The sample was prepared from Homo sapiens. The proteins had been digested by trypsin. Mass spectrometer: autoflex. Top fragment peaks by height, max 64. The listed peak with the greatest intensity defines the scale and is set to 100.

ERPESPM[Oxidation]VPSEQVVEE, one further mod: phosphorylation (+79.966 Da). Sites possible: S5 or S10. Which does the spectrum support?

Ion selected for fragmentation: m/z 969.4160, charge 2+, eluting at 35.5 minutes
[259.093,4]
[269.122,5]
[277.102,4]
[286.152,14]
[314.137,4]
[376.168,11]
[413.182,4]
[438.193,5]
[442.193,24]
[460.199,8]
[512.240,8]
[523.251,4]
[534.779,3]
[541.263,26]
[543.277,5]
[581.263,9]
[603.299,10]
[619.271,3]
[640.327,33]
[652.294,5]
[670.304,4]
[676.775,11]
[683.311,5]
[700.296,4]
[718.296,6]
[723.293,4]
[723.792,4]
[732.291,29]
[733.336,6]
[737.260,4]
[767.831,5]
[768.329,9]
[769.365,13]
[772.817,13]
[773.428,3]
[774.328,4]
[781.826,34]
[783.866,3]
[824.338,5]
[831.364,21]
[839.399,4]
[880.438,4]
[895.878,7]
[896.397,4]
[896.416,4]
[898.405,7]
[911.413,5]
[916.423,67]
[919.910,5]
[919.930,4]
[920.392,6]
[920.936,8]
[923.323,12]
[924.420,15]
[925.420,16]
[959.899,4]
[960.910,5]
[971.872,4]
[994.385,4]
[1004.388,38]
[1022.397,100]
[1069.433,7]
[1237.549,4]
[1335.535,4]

Modified at S5: ERPES[Phospho]PM[Oxidation]VPSEQVVEE. With the modification on S5 there is a fit to y8 at 916.423, b7 at 923.323 and b8 at 1022.397; with it on S10 there is not.

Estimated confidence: high, 99%
Ion assignments:
mz,ion
1022.397,b8
916.423,y8
1004.388,b8-H2O
781.826,b13++
640.327,int. PSEQVV
732.291,b12++
541.263,int. PSEQV
442.193,int. PSEQ
831.364,b14++
925.420,b8-H3PO4 13C
924.420,b8-H3PO4
286.152,b2
772.817,b13-H2O++
923.323,b7
376.168,y3
603.299,y5
581.263,b5-H3PO4
512.240,b4
898.405,y8-H2O
895.878,b15++
683.311,b12-H3PO4++
269.122,b2-NH3
960.910,p-NH3++
723.792,b12-NH3++
259.093,y2-H2O
723.293,b12-H2O++
277.102,y2
896.397,y15-NH3++
1237.549,b11-H3PO4
1335.535,b11
619.271,b11-H3PO4++